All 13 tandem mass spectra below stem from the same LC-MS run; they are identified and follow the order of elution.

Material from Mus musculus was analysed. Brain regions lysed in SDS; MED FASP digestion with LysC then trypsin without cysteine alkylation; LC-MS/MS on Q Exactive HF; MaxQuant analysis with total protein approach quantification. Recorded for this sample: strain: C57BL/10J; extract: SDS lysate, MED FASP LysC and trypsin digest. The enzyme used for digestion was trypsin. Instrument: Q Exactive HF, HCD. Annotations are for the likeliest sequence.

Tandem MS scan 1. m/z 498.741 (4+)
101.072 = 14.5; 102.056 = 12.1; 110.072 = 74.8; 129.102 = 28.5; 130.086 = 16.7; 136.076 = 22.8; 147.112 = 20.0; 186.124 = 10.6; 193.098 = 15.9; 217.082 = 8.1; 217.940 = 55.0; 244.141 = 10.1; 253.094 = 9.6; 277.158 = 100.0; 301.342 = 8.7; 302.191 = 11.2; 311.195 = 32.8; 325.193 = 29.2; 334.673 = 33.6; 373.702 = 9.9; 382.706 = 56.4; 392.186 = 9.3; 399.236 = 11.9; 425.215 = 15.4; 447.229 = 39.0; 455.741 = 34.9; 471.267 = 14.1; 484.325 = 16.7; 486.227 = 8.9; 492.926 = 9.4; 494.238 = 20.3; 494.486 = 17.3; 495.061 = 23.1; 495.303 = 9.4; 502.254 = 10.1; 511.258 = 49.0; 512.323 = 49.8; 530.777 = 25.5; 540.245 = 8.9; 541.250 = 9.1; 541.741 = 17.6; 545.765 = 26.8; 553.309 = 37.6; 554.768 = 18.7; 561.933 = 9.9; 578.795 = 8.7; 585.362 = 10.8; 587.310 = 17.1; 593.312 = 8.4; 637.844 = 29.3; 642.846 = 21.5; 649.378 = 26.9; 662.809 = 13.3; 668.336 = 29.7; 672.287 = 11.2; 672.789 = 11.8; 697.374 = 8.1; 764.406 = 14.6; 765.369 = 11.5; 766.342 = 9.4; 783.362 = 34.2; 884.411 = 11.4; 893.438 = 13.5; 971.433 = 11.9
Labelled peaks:
  147.112 y1
  553.309 y4
  277.158 y4²⁺
  668.336 y5
  334.673 y5²⁺
  783.362 y6
  392.186 y6²⁺
  884.411 y7
  971.433 y8
  486.227 y8²⁺
  672.287 y11²⁺
  399.236 b3
  512.323 b4
  649.378 b5
  325.193 b5²⁺
  764.406 b6
  382.706 b6²⁺
  893.438 b7
  447.229 b7²⁺
  511.258 b8²⁺
  554.768 b9²⁺
  662.809 b11²⁺
  129.102 y1-H2O
  130.086 y1-NH3
  766.342 y6-NH3
  541.250 y9-H2O²⁺
  541.741 y9-NH3²⁺
  373.702 b6-H2O²⁺
  502.254 b8-H2O²⁺
  545.765 b9-H2O²⁺
  102.056 a1
  484.325 a4
  494.238 precursor-H2O⁴⁺
  494.486 precursor-NH3⁴⁺
  217.082 internal-TD
  244.141 internal-SR
  253.094 internal-HD
  101.072 imm. Q
  110.072 imm. H
  136.076 imm. Y
  672.789 y11²⁺ iso1
Leading candidate: ERLLHDEQSTDDSRYK 98%

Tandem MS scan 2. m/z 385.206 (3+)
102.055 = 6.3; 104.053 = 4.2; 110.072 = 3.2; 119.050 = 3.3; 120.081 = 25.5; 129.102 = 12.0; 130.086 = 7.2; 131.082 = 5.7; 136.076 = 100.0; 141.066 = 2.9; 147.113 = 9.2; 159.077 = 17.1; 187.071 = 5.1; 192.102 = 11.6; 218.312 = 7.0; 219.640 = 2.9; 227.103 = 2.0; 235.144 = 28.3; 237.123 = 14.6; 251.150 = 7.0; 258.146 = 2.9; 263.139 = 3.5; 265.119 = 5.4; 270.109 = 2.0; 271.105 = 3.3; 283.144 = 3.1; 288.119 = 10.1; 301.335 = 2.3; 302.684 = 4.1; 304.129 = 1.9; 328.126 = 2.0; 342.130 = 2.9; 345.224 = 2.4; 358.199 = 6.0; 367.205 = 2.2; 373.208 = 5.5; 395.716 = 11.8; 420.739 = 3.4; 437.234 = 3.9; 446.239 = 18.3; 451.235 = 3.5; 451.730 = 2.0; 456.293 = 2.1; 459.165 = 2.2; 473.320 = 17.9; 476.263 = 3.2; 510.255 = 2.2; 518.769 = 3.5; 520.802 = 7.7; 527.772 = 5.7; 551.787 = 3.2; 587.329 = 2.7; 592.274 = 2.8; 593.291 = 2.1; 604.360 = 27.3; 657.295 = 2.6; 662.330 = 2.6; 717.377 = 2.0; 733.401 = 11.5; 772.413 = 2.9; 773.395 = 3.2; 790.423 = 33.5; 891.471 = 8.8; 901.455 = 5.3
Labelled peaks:
  147.113 y1
  473.320 y4
  604.360 y5
  302.684 y5²⁺
  733.401 y6
  367.205 y6²⁺
  790.423 y7
  395.716 y7²⁺
  891.471 y8
  446.239 y8²⁺
  527.772 y9²⁺
  263.139 b2
  129.102 y1-H2O
  130.086 y1-NH3
  456.293 y4-NH3
  587.329 y5-NH3
  358.199 y6-H2O²⁺
  772.413 y7-H2O
  773.395 y7-NH3
  437.234 y8-H2O²⁺
  518.769 y9-H2O²⁺
  235.144 a2
  131.082 internal-TG-CO
  141.066 internal-TG-H2O
  159.077 internal-TG
  187.071 internal-GE
  237.123 internal-YT-CO
  265.119 internal-YT
  270.109 internal-TGE-H2O
  288.119 internal-TGE
  102.055 imm. E
  104.053 imm. M
  136.076 imm. Y
Leading candidate: VYTGEMGRLK 99%

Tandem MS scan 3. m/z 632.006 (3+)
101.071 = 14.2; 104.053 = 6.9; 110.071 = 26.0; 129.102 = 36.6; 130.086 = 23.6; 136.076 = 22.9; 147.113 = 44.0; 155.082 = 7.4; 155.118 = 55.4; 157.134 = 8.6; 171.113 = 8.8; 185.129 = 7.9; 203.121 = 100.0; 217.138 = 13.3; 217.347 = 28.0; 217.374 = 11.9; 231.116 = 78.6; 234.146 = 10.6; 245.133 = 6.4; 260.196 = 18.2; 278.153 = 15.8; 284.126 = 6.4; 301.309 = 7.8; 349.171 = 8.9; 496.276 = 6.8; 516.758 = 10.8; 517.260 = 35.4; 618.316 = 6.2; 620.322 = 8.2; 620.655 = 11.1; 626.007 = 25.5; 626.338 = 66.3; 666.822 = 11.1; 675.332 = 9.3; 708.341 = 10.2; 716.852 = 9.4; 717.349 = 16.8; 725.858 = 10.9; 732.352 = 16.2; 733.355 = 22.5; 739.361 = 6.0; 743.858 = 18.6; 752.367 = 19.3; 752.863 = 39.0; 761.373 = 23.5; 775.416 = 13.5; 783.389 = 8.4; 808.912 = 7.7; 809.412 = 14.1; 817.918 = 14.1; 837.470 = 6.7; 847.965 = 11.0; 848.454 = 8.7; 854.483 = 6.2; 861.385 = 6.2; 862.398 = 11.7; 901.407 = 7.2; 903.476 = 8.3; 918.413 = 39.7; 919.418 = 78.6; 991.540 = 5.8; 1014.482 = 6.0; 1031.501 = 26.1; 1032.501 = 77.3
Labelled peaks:
  147.113 y1
  260.196 y2
  775.416 y7
  903.476 y8
  847.965 y15²⁺
  278.153 b5²⁺
  854.483 b8
  991.540 b9
  496.276 b9²⁺
  675.332 b12²⁺
  725.858 b13²⁺
  761.373 b14²⁺
  817.918 b15²⁺
  129.102 y1-H2O
  130.086 y1-NH3
  666.822 b12-NH3²⁺
  716.852 b13-H2O²⁺
  717.349 b13-NH3²⁺
  752.367 b14-H2O²⁺
  752.863 b14-NH3²⁺
  808.912 b15-H2O²⁺
  809.412 b15-NH3²⁺
  101.071 a1
  626.007 precursor-H2O³⁺
  626.338 precursor-NH3³⁺
  110.071 imm. H
Leading candidate: QAQARVLSHQDDTALLK 90%

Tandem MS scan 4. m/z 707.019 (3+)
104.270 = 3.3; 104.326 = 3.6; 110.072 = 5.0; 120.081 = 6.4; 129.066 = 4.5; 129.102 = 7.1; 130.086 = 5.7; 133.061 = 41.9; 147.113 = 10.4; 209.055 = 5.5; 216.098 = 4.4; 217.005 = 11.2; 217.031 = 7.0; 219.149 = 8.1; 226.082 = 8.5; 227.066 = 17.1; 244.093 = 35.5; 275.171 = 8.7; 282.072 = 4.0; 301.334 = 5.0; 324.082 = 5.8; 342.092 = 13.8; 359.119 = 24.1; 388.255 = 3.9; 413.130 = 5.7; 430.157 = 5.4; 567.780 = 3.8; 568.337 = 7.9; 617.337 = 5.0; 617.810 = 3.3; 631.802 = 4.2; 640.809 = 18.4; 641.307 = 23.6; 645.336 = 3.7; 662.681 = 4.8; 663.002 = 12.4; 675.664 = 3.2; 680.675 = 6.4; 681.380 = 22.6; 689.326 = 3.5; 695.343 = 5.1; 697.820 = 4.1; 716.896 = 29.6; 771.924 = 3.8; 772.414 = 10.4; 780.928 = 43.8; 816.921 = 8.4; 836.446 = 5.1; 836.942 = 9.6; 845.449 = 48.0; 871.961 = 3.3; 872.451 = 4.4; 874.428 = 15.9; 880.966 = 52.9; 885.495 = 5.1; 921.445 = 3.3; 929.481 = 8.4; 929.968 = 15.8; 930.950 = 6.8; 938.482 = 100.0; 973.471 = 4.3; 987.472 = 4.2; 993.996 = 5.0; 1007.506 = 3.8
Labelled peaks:
  147.113 y1
  568.337 y9²⁺
  681.380 y11²⁺
  716.896 y12²⁺
  780.928 y13²⁺
  845.449 y14²⁺
  880.966 y15²⁺
  938.482 y16²⁺
  244.093 b2
  359.119 b3
  430.157 b4
  129.102 y1-H2O
  130.086 y1-NH3
  771.924 y13-H2O²⁺
  772.414 y13-NH3²⁺
  836.446 y14-H2O²⁺
  836.942 y14-NH3²⁺
  871.961 y15-H2O²⁺
  872.451 y15-NH3²⁺
  929.481 y16-H2O²⁺
  929.968 y16-NH3²⁺
  993.996 y17-NH3²⁺
  226.082 b2-H2O
  227.066 b2-NH3
  342.092 b3-NH3
  413.130 b4-NH3
  216.098 a2
Leading candidate: DQDAEQAPEYRGRTELLK 90%

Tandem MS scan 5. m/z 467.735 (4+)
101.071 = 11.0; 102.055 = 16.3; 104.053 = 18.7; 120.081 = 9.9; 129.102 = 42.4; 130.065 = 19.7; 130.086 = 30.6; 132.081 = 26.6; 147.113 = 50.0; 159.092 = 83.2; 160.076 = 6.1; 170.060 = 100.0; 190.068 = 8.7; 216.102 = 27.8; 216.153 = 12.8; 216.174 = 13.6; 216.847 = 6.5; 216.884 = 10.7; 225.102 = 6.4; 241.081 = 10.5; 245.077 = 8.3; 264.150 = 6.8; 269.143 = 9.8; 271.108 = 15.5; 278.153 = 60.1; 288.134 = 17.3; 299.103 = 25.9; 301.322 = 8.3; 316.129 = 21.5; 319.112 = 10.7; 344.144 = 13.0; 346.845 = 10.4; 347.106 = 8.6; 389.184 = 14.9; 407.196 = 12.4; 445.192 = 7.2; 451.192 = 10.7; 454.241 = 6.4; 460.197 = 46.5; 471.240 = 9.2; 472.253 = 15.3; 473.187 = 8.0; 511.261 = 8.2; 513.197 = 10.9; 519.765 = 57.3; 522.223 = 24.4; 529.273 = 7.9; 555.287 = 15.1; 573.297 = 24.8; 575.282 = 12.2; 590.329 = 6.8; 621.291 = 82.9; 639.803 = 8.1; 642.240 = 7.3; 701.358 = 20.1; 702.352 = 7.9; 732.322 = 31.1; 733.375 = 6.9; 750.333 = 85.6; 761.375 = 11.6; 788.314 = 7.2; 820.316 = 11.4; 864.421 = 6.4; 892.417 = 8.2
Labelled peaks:
  147.113 y1
  278.153 y2
  471.240 y8²⁺
  519.765 y9²⁺
  346.845 y9³⁺
  472.253 b4
  573.297 b5
  701.358 b6
  129.102 y1-H2O
  130.086 y1-NH3
  575.282 y10-H2O²⁺
  639.803 y11-NH3²⁺
  120.081 b2-NH3²⁺
  454.241 b4-H2O
  555.287 b5-H2O
  101.071 imm. Q
  102.055 imm. E
  104.053 imm. M
Leading candidate: VRDTTQEPCGRLSFMK 90%
Likely interfering peptide: WEVDEMK [z=2] - b2 316.129, y3 407.196, y4 522.223, y5 621.291, y6 750.333

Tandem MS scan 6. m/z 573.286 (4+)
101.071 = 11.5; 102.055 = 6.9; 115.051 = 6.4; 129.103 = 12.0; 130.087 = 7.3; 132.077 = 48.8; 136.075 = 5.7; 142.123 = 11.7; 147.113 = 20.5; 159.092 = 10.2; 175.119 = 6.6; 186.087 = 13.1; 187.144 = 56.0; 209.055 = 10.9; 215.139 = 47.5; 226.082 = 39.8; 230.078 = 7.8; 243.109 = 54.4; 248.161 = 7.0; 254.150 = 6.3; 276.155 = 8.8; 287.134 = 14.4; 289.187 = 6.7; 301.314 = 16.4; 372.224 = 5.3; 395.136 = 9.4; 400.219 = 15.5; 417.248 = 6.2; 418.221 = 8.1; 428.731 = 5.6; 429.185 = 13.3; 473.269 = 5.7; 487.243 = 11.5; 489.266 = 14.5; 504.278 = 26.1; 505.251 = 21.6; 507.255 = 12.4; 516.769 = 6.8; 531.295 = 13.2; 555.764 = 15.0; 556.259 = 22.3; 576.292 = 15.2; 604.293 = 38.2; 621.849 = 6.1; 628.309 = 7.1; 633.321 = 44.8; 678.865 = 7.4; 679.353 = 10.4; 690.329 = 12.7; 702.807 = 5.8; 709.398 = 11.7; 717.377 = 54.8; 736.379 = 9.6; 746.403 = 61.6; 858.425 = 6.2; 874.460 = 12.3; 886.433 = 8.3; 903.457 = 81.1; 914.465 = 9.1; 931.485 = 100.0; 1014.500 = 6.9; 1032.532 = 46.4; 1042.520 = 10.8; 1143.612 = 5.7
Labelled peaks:
  147.113 y1
  248.161 y2
  1143.612 y9
  621.849 y10²⁺
  678.865 y11²⁺
  736.379 y12²⁺
  418.221 b3
  505.251 b4
  576.292 b5
  690.329 b6
  129.103 y1-H2O
  130.087 y1-NH3
  487.243 b4-H2O
  101.071 imm. Q
  102.055 imm. E
  136.075 imm. Y
Leading candidate: RFNSANEDNVTQVRTFYTK 90%
Likely interfering peptide: ITGQLESLER [z=2] - y1 175.119, b2 215.139, b4 400.219, y3 417.248, y4 504.278, y5 633.321, y6 746.403, y7 874.460, y8 931.485, y9 1032.532

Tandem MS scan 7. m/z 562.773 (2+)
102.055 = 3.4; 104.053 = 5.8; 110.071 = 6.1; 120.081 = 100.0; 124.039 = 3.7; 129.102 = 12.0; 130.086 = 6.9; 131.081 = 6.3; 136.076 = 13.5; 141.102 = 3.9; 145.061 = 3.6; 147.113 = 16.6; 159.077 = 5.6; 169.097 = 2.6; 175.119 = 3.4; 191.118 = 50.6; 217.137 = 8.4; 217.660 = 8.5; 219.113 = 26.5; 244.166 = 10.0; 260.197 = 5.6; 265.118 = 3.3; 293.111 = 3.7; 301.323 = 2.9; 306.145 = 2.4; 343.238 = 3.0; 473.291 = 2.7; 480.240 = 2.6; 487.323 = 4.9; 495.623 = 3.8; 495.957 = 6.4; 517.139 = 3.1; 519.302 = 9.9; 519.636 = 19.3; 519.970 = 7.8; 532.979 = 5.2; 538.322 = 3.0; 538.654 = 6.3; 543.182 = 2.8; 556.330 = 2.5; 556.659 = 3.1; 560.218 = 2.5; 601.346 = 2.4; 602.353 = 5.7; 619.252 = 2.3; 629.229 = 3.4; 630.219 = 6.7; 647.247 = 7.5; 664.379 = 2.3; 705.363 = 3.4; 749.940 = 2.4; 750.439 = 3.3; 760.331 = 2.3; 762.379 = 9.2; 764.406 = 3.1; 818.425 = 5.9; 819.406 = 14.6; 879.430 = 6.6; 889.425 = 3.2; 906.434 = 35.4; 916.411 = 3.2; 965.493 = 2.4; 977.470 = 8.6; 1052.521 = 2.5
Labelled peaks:
  147.113 y1
  260.197 y2
  487.323 y4
  602.353 y5
  705.363 y6
  762.379 y7
  819.406 y8
  906.434 y9
  977.470 y10
  219.113 b2
  306.145 b3
  129.102 y1-H2O
  130.086 y1-NH3
  191.118 a2
  131.081 internal-AS-CO
  145.061 internal-SG
  159.077 internal-AS
  120.081 imm. F
Leading candidate: FASGGCDNLIK 99%

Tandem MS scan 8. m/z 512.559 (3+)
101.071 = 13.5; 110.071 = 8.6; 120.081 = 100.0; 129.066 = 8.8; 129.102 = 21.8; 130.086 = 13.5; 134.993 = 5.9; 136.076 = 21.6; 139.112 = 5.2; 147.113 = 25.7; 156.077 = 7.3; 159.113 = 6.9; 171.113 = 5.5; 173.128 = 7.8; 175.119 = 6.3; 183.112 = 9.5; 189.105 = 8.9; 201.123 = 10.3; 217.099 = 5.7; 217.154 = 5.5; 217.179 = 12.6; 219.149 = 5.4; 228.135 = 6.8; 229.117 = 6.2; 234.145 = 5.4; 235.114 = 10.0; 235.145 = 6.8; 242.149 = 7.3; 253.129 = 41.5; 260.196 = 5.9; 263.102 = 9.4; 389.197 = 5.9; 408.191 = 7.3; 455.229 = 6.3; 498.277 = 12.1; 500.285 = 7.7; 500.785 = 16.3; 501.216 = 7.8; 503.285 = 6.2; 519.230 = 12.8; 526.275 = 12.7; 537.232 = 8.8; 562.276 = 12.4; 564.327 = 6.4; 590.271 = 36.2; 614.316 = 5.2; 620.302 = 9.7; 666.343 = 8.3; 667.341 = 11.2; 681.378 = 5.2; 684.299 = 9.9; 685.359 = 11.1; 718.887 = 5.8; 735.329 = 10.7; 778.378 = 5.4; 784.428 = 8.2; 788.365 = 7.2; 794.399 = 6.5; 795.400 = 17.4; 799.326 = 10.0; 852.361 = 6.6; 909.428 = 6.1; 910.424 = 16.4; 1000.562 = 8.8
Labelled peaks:
  147.113 y1
  408.191 y3
  537.232 y4
  684.299 y5
  799.326 y6
  519.230 b5
  590.271 b6
  852.361 b8
  129.102 y1-H2O
  130.086 y1-NH3
  620.302 y5-CH4SO
  735.329 y6-CH4SO
  501.216 b5-H2O
  526.275 b6-CH4SO
  788.365 b8-CH4SO
  562.276 a6
  120.081 imm. F
Leading candidate: RM(ox)AGSAFDFENM(ox)K 99%

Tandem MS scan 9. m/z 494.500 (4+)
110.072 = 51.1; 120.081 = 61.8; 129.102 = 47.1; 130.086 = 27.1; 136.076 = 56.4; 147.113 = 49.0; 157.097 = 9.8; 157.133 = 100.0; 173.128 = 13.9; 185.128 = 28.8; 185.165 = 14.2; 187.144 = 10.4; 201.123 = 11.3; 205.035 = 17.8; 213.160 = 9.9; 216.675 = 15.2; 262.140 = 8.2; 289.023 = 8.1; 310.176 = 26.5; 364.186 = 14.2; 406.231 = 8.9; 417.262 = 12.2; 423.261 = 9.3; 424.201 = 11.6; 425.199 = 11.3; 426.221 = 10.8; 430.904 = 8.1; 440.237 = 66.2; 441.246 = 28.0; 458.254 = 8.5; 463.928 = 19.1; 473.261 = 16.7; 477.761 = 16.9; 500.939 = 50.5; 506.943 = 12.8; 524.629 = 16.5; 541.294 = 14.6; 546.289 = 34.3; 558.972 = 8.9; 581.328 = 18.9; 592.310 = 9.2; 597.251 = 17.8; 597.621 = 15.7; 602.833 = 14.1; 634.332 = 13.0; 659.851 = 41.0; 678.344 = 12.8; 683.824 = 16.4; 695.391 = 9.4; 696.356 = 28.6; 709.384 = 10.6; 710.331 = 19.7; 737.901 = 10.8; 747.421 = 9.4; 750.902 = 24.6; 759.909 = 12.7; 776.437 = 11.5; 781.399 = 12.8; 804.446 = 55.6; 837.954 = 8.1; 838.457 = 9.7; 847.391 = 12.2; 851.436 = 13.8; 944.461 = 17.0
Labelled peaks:
  147.113 y1
  262.140 y2
  425.199 y3
  597.251 y5
  710.331 y6
  847.391 y7
  424.201 y7²⁺
  597.621 y15³⁺
  185.128 b2
  747.421 b7
  129.102 y1-H2O
  130.086 y1-NH3
  683.824 y12-H2O²⁺
  157.133 a2
  110.072 imm. H
  120.081 imm. F
  136.076 imm. Y
Leading candidate: ALYRSGVAFYHLGDYDK 99%

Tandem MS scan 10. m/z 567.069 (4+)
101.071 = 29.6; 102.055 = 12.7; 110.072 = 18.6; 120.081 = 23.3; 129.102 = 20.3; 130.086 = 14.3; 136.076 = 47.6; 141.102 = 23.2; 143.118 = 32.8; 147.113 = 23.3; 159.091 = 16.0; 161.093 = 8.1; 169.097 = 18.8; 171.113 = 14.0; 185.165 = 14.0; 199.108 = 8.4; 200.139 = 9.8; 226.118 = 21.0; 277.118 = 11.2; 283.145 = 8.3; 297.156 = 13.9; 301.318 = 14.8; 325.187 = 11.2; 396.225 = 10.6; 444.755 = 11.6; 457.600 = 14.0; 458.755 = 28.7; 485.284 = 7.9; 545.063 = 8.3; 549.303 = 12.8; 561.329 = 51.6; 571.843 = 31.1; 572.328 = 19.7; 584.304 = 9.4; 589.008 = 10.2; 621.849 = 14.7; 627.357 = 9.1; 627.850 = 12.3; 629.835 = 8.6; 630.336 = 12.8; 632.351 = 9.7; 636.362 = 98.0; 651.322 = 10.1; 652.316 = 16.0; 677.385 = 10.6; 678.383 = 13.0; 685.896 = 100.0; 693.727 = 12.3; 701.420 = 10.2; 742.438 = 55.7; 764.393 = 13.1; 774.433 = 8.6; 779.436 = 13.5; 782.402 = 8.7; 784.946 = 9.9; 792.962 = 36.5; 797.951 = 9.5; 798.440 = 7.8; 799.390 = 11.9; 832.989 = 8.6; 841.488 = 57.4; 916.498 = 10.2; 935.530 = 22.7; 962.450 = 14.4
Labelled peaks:
  147.113 y1
  571.843 y11²⁺
  636.362 y12²⁺
  685.896 y13²⁺
  457.600 y13³⁺
  742.438 y14²⁺
  792.962 y15²⁺
  841.488 y16²⁺
  561.329 y16³⁺
  935.530 y18²⁺
  169.097 b2
  297.156 b3
  396.225 b4
  584.304 b6
  782.402 b8
  129.102 y1-H2O
  130.086 y1-NH3
  627.357 y12-H2O²⁺
  627.850 y12-NH3²⁺
  677.385 y13-NH3²⁺
  764.393 b8-H2O
  141.102 a2
  143.118 internal-LG-CO
  171.113 internal-LG
  199.108 internal-TP
  226.118 internal-PQ
  325.187 internal-PQV
  101.071 imm. Q
  102.055 imm. E
Leading candidate: APQVSTPTLVEAARNLGRVGTK 90%

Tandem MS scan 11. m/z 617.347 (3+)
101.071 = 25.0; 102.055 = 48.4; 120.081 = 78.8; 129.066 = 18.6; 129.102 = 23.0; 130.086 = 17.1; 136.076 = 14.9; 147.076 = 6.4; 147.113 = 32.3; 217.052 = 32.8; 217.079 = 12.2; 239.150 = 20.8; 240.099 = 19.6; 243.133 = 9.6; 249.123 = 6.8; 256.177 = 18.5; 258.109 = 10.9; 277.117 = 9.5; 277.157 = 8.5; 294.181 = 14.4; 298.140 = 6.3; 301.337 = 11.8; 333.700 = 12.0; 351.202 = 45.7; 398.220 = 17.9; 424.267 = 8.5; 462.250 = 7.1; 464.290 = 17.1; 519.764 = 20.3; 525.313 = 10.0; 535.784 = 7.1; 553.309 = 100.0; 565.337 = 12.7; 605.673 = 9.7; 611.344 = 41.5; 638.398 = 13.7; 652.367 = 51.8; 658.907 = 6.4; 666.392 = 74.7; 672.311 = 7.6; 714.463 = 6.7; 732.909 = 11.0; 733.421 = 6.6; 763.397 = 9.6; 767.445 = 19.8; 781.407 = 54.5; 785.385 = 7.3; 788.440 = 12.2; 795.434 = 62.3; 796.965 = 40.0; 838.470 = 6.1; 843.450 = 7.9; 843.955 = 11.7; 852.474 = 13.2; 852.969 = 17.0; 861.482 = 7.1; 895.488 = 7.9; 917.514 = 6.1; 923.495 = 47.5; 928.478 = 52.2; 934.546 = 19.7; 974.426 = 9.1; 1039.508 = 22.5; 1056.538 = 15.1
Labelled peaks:
  147.113 y1
  714.463 y6
  934.546 y8
  658.907 y11²⁺
  796.965 y13²⁺
  258.109 b2
  788.440 b13²⁺
  852.474 b14²⁺
  129.102 y1-H2O
  130.086 y1-NH3
  917.514 y8-NH3
  240.099 b2-H2O
  672.311 b5-H2O
  843.955 b14-NH3²⁺
  102.055 a1
  611.344 precursor-H2O³⁺
  101.071 imm. Q
  120.081 imm. F
  136.076 imm. Y
  852.969 b14²⁺ iso1
Leading candidate: EQFERILGYIRLGQK 90%

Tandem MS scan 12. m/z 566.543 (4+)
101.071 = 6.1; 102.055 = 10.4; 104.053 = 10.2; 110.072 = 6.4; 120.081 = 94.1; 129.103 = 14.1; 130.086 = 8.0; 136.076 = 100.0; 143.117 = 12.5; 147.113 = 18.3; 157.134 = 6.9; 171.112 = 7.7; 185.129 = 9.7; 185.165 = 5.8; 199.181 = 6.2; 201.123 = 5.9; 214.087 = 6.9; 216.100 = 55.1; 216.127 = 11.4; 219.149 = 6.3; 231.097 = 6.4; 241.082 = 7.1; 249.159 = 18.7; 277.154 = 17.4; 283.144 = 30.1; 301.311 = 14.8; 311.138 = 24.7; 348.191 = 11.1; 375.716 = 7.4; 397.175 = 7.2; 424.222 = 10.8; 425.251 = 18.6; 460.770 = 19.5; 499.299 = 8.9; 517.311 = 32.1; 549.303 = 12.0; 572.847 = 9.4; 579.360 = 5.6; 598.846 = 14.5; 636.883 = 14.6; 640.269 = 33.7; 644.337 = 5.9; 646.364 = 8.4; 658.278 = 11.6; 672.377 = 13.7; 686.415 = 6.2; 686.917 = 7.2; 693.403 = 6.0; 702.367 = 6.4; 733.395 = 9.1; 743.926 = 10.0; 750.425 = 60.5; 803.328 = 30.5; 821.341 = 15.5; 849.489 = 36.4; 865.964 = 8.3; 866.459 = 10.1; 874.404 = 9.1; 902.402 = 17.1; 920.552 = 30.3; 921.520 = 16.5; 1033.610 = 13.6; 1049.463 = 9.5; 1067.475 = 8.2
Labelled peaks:
  147.113 y1
  579.360 y4
  693.403 y5
  750.425 y6
  375.716 y6²⁺
  849.489 y7
  425.251 y7²⁺
  460.770 y8²⁺
  1033.610 y9
  517.311 y9²⁺
  598.846 y10²⁺
  672.377 y11²⁺
  658.278 b5
  821.341 b6
  1067.475 b8
  129.103 y1-H2O
  130.086 y1-NH3
  733.395 y6-NH3
  241.082 b2-H2O
  640.269 b5-H2O
  803.328 b6-H2O
  902.402 b7-H2O
  1049.463 b8-H2O
  102.055 a1
  231.097 a2
  143.117 internal-AV-CO
  157.134 internal-LA-CO
  171.112 internal-AV
  185.129 internal-LA
  249.159 internal-YL-CO
  277.154 internal-YL
  283.144 internal-FY-CO
  311.138 internal-FY
  348.191 internal-YLA
  424.222 internal-FYL
  101.071 imm. Q
  120.081 imm. F
  136.076 imm. Y
Leading candidate: EEQRDYVFYLAVGNYRLK 99%

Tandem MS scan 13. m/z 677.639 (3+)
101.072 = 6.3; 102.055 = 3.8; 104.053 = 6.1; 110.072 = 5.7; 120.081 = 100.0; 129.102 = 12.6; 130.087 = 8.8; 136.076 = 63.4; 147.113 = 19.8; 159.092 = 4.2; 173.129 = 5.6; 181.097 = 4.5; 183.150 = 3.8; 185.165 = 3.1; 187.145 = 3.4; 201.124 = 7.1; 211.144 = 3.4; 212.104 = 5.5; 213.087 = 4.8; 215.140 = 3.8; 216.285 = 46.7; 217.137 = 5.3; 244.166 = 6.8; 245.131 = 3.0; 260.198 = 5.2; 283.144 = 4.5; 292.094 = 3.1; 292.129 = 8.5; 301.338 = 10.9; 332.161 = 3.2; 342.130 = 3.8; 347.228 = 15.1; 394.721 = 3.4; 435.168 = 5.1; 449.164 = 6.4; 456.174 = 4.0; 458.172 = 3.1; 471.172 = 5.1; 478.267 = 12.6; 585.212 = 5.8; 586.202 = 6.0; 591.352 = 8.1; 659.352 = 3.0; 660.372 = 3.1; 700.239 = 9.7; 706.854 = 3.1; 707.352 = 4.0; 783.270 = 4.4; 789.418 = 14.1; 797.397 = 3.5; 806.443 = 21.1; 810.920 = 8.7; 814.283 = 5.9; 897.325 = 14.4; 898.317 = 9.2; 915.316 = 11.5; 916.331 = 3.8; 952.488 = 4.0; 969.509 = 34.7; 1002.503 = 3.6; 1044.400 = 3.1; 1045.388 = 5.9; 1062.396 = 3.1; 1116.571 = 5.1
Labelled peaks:
  147.113 y1
  260.198 y2
  347.228 y3
  478.267 y4
  591.352 y5
  806.443 y7
  969.509 y8
  1116.571 y9
  212.104 b2
  456.174 b4
  585.212 b5
  700.239 b6
  814.283 b7
  1062.396 b9
  129.102 y1-H2O
  130.087 y1-NH3
  660.372 y6-H2O
  789.418 y7-NH3
  394.721 y7-H2O²⁺
  952.488 y8-NH3
  897.325 b8-H2O
  1044.400 b9-H2O
  173.129 internal-SL-CO
  201.124 internal-SL
  213.087 internal-PD
  217.137 internal-LM-CO
  245.131 internal-LM
  292.129 internal-YQ
  332.161 internal-SLM
  342.130 internal-PDE
  471.172 internal-PDEE
  101.072 imm. Q
  102.055 imm. E
  104.053 imm. M
  120.081 imm. F
  136.076 imm. Y
Leading candidate: NPDEEDNTFYQSLMSLK 99%